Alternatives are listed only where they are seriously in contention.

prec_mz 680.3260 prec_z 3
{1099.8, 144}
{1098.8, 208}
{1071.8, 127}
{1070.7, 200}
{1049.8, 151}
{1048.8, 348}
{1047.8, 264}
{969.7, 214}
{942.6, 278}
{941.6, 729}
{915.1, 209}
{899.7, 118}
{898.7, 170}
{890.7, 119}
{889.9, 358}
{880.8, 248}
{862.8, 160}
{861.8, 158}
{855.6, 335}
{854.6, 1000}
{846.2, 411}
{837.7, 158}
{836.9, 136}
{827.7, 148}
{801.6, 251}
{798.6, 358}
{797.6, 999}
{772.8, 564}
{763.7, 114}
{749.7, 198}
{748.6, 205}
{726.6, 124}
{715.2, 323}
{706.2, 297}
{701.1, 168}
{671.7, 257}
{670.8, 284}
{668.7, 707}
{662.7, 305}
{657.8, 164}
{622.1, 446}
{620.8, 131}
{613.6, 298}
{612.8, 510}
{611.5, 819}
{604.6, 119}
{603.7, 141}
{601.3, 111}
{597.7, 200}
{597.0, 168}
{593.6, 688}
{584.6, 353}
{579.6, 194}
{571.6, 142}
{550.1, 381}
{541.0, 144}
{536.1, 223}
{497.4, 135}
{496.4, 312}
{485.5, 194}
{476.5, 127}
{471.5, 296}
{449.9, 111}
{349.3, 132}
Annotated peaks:
349.3 → y3
449.9 → b8(2+)
471.5 → y8(2+)
476.5 → b9-H2O(2+)
485.5 → b9(2+)
496.4 → y4
497.4 → y4 isotope
536.1 → y9(2+)
541.0 → b10-H2O(2+)
550.1 → b10(2+)
571.6 → y10(2+)
584.6 → b11-H2O(2+)
593.6 → b11(2+)
611.5 → y5
622.1 → b12(2+)
657.8 → y12(2+)
706.2 → b13-H2O(2+)
715.2 → b13(2+)
726.6 → b6
763.7 → b14-H2O(2+)
772.8 → b14(2+)
797.6 → y6
798.6 → y6 isotope
827.7 → b7
846.2 → b15(2+)
854.6 → y7
855.6 → y7 isotope
889.9 → b16(2+)
898.7 → b8
899.7 → b8 isotope
941.6 → y8
942.6 → y8 isotope
969.7 → b9
1070.7 → y9
1071.8 → y9 isotope
1098.8 → b10
1099.8 → b10 isotope
Ranking:
1. LYHQIATAAESGWDFSSR [0.99]
Chemical formula: C91H131N25O29; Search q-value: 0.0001; Residues whose order the peaks leave open: L1-A6, S17-R18

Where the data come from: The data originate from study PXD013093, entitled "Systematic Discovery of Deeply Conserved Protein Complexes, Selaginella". Sample origin: Selaginella moellendorffii. The sample: run type: fraction series; material: green tissue; extract: native protein extract, size exclusion chromatography; fraction: SEC fraction 26. Proteins were digested with trypsin. MS used: Orbitrap Fusion Lumos. The fragment scans are low resolution (about ±0.5 m/z).